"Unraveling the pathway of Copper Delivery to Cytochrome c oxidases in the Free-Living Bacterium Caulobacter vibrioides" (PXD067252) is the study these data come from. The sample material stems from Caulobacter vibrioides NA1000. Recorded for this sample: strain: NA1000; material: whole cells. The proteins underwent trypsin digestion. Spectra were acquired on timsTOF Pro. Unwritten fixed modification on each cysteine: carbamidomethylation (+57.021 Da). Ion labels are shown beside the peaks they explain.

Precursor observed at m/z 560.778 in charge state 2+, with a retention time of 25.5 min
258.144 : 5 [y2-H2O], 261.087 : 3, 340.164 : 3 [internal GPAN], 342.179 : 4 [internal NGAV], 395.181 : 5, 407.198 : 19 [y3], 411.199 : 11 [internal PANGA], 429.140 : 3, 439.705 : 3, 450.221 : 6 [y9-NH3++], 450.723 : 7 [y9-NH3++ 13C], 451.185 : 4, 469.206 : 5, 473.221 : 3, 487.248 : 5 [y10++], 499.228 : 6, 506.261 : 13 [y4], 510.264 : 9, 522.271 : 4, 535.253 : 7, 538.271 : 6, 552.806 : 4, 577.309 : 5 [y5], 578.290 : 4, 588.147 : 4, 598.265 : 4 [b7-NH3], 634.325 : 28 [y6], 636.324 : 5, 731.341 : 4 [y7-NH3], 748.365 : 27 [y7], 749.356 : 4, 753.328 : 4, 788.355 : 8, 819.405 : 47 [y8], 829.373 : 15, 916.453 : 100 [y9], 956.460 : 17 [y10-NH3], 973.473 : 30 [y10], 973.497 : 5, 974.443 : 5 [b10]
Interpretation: FGPANGAVMEK - firm
Modifications: none; Formula: C49H77N13O15S; Calculated monoisotopic mass: 1119.5383 Da; Share of listed intensity explained: 75%; Protein match: Isoleucine--tRNA ligase (ileS, Q9AAA5); Species: Caulobacter vibrioides; Observed mass: 1119.541 Da; Order not shown by the fragments: M9-E10